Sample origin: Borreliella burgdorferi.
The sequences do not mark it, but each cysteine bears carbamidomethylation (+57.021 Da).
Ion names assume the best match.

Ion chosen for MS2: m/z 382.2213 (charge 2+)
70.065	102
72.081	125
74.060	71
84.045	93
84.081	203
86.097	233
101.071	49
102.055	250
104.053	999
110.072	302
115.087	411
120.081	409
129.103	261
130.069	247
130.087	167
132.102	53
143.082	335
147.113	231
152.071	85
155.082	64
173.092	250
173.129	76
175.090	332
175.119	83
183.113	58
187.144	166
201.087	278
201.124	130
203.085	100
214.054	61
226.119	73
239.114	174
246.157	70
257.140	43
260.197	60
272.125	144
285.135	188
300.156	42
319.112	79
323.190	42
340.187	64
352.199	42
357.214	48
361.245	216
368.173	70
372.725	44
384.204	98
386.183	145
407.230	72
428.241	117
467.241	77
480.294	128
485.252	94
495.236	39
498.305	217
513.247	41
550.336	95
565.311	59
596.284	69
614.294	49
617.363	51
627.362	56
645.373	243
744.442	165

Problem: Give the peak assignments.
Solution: 147.113 (y1 +K), 260.197 (y2 +I), 407.230 (y3 +M(+15.99)), 201.124 (b2 +TV), 357.214 (b4 +GV), 129.103 (y1-18), 130.087 (y1-17), 183.113 (b2-18), 74.060 (a1), 173.129 (a2), 72.081 (imm. V), 84.081 (imm. K-17), 86.097 (imm. L/I), 104.053 (imm. M)

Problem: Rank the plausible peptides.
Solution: {"TVGVM(+15.99)IK": "confident, 99%"}

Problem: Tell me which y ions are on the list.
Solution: y1, y2 and y3.

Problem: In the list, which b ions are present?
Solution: b2 and b4.

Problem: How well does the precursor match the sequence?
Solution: Error in ppm: -3.8 (calculated m/z 382.2228).